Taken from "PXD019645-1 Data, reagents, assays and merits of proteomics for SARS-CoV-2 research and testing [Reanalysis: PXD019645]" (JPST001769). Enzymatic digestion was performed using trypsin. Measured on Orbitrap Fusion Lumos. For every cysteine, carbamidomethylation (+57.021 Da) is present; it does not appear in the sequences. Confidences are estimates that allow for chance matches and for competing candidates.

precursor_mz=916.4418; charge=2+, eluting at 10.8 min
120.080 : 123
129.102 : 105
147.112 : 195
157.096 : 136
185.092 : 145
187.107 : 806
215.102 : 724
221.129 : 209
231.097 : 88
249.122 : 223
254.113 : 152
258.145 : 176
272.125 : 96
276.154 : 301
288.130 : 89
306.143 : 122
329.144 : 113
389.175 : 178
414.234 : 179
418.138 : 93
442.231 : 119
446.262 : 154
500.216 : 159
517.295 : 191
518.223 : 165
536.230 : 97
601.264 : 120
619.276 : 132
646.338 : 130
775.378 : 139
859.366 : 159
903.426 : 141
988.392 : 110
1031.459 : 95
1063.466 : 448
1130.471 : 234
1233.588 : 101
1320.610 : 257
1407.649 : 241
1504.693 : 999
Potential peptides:
- DVLPSSGLCQEEAAVEK (prob. 99%)
Theoretical neutral mass: 1830.8669 Da
Precursor error: +1.1 ppm
Explained intensity: 71%
Observed mass: 1830.869 Da
Peak identities:
120.080 : 123 none
129.102 : 105 y1-18
147.112 : 195 y1
157.096 : 136 int. PS-28
185.092 : 145 int. PS
187.107 : 806 a2
215.102 : 724 b2
221.129 : 209 none
231.097 : 88 none
249.122 : 223 none
254.113 : 152 int. PSS-18
258.145 : 176 y2-18
272.125 : 96 int. PSS
276.154 : 301 y2
288.130 : 89 none
306.143 : 122 none
329.144 : 113 int. PSSG
389.175 : 178 none
414.234 : 179 none
418.138 : 93 int. CQE
442.231 : 119 int. PSSGL
446.262 : 154 y4
500.216 : 159 none
517.295 : 191 y5
518.223 : 165 none
536.230 : 97 none
601.264 : 120 none
619.276 : 132 none
646.338 : 130 y6
775.378 : 139 y7
859.366 : 159 none
903.426 : 141 y8
988.392 : 110 none
1031.459 : 95 none
1063.466 : 448 y9
1130.471 : 234 none
1233.588 : 101 y11
1320.610 : 257 y12
1407.649 : 241 y13
1504.693 : 999 y14